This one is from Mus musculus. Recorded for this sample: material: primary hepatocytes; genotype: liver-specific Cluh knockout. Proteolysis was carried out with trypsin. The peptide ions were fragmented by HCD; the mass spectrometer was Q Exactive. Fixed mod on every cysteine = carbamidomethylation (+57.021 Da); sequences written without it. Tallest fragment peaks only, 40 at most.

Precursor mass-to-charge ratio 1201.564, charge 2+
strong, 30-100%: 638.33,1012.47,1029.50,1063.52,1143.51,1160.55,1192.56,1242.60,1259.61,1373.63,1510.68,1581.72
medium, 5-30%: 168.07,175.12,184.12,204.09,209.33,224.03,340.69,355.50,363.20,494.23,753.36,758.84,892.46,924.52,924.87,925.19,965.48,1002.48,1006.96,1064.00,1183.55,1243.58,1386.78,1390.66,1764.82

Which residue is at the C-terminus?
Arginine, R.

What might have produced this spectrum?
FELGSSSIAHMVMGTTDQFSTR
Certainty: 0.99
Not ruled out: none in contention

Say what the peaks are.
175.12 y1 | 363.20 y3 | 638.33 y5 | 753.36 y6 | 892.46 b9 | 1006.96 y19 2+ | 1012.47 y9 | 1029.50 b10 | 1063.52 y20 2+ | 1064.00 b20 2+ | 1143.51 y10 | 1160.55 b11 | 1192.56 precursor-H2O 2+ | 1242.60 y11 | 1259.61 b12 | 1373.63 y12 | 1390.66 b13 | 1510.68 y13 | 1581.72 y14 | 1764.82 b17

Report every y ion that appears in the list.
y1, y3, y5, y6, y9, y10, y11, y12, y13, y14, y19 and y20.

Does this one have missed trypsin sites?
Missed cleavages: none.